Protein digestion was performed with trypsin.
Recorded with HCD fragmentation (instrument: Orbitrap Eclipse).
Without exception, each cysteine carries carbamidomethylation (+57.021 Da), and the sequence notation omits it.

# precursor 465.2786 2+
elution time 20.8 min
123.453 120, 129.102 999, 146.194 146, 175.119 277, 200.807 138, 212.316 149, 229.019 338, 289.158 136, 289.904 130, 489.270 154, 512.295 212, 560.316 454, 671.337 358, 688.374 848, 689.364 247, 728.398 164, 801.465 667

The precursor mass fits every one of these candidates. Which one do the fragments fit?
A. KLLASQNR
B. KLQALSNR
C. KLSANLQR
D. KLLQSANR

B - KLQALSNR.

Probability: 0.95
Peak annotations: y6 at 688.374, y7 at 801.465, y5 at 560.316, y6-17 at 671.337, y1 at 175.119, y4 at 489.270, y2 at 289.158